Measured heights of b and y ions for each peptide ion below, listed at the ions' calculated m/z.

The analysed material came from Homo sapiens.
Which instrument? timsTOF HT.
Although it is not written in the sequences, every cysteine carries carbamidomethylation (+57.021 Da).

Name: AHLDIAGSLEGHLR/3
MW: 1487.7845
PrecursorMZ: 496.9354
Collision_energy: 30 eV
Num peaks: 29
209.10 16 b2
213.13 19 y3++
288.20 7 y2
311.17 16 b6++
322.19 22 b3
362.71 10 y6++
383.20 16 b8++
406.22 14 y7++
425.26 24 y3
434.74 18 y8++
437.21 57 b4
470.25 14 y9++
482.28 79 y4
550.30 66 b5
584.31 18 y11++
611.33 100 y5
621.34 19 b6
640.85 7 y12++
678.36 30 b7
724.41 15 y6
765.39 8 b8
811.44 38 y7
868.46 42 y8
878.47 6 b9
939.50 38 y9
1052.58 5 y10
1064.54 12 b11
1167.61 15 y11
1280.70 7 y12

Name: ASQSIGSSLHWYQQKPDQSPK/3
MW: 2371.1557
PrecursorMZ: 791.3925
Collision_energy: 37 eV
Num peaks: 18
244.17 20 y2
331.20 37 y3
374.17 26 b4
459.26 24 y4
487.25 22 b5
544.27 35 b6
671.34 12 y6
702.85 26 y11++
787.37 17 b14++
799.43 22 y7
851.42 28 b15++
871.44 36 y14++
914.95 35 y15++
943.46 100 y16++
1000.01 25 y17++
1043.52 20 y18++
1218.61 18 y10
1541.75 17 y12

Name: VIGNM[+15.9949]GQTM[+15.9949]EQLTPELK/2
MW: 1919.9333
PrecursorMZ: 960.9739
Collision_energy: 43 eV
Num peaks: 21
260.20 15 y2
384.22 10 b4
389.24 9 y3
486.29 100 y4
531.26 13 b5
587.34 24 y5
588.28 6 b6
700.42 18 y6
716.34 12 b7
817.39 12 b8
828.48 10 y7
957.53 7 y8
964.42 9 b9
1093.47 10 b10
1104.56 10 y9
1205.61 5 y10
1221.52 10 b11
1333.67 9 y11
1334.61 9 b12
1390.69 13 y12
1435.66 6 b13

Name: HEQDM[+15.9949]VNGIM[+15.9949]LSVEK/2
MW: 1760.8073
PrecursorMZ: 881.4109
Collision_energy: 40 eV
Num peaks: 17
267.11 58 b2
276.16 100 y2
375.22 55 y3
462.26 87 y4
510.19 65 b4
575.34 25 y5
657.23 35 b5
722.38 44 y6
756.30 45 b6
870.34 25 b7
927.36 19 b8
1006.52 29 y9
1040.45 32 b9
1105.59 23 y10
1187.48 30 b10
1367.65 42 y12
1495.71 54 y13

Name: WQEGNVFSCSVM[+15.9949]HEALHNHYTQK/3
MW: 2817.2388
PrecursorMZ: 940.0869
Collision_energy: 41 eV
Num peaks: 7
376.22 100 y3
790.38 62 y6
861.39 62 b7
979.44 90 y16++
1052.97 52 y17++
1188.04 54 y20++
1252.56 50 y21++

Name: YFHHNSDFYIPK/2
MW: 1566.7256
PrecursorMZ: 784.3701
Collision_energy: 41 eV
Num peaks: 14
244.17 72 y2
311.14 48 b2
357.25 38 y3
448.20 100 b3
520.31 81 y4
585.26 92 b4
699.30 51 b5
782.41 31 y6
901.36 51 b7
983.48 52 y8
1048.43 70 b8
1120.54 38 y9
1211.49 88 b9
1324.57 28 b10